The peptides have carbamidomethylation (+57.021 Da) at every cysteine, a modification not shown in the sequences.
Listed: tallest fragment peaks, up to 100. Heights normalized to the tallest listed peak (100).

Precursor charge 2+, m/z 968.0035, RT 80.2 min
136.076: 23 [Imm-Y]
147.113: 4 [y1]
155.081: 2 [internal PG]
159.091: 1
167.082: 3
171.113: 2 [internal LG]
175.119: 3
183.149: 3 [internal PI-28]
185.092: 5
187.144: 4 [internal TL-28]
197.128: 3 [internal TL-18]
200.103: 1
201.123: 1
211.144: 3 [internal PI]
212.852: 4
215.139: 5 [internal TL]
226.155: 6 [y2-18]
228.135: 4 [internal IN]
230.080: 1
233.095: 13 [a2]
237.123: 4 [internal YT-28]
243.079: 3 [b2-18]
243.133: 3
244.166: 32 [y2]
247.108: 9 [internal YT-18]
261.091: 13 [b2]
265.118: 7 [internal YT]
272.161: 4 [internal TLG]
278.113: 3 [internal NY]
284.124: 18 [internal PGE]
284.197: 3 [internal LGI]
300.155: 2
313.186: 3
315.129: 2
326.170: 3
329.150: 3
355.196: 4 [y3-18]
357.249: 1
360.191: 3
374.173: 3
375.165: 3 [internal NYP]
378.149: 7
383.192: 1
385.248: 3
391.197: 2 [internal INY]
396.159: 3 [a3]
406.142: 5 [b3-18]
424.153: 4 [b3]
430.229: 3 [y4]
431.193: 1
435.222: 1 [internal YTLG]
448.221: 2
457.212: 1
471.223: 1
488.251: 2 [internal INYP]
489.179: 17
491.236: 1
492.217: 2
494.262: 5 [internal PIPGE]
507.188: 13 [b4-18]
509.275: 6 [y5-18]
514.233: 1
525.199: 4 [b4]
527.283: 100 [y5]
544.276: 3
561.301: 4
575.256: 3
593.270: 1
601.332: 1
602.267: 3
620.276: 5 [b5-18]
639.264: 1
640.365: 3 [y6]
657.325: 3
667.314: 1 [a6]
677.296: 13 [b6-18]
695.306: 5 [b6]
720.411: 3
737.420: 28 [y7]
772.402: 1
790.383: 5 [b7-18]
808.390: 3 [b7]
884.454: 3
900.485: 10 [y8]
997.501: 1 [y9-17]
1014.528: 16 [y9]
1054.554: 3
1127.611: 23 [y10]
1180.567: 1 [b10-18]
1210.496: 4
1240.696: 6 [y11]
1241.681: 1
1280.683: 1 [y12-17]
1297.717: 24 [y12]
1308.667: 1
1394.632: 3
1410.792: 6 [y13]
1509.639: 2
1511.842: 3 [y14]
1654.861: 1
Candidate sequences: {"EMYTLGIINYPIPGEPK": 0.99}
Modifications: none | Chemical formula: C90H139N19O26S | Monoisotopic mass: 1933.9859 Da | Precursor mass error: +3.4 ppm | Intensity explained: 79% | Protein match: Actin-related protein 2/3 complex subunit 3 (DPMN_010265, A0A9D4MYH8)

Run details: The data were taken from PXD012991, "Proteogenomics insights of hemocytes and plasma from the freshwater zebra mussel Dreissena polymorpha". The sample material stems from Dreissena polymorpha. The protein sample was treated with trypsin for digestion. The peptides were measured on Q Exactive.